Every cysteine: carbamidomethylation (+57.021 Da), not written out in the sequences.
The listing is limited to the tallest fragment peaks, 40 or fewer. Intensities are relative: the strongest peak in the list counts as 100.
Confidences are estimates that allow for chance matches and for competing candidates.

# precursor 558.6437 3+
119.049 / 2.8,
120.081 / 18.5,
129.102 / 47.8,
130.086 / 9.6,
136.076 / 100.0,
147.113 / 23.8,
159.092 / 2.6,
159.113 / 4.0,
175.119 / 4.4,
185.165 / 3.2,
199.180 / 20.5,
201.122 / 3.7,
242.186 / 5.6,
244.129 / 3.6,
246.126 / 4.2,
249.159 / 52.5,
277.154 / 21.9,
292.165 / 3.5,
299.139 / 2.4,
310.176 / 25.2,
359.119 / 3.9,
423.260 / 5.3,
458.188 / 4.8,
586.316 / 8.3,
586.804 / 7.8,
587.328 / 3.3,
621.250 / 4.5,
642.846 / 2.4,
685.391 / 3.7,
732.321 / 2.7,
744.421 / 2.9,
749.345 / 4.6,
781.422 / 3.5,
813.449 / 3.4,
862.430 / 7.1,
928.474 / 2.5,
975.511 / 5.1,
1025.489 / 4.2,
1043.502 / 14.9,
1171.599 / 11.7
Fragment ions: 129.10 = y(1)-H2O, 130.09 = y(1)-NH3, 136.08 = immonium Y, 147.11 = y(1), 242.19 = internal IK, 244.13 = internal KD, 249.16 = a(2), 277.15 = b(2), 292.17 = y(2)-H2O, 310.18 = y(2), 359.12 = internal DDQ, 423.26 = y(3), 458.19 = internal DDQV, 642.85 = y(10)++, 685.39 = y(5), 813.45 = y(6), 928.47 = y(7), 1025.49 = y(8)-H2O, 1043.50 = y(8), 1171.60 = y(9)
Shortlist:
#1 IYLIKDDQVYIYK, 99%
Molecular formula: C81H124N16O22
Intensity explained: 75%
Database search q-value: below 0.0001
Measured neutral mass: 1672.909 Da
Order taken from the database: I1-Y2, V9-Y10

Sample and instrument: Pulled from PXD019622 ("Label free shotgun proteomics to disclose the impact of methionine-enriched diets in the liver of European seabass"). Taxon: Dicentrarchus labrax. Recorded for this sample: material: liver; time: 85 days of feeding. Proteins were proteolysed with trypsin. The measurements were made on Q Exactive.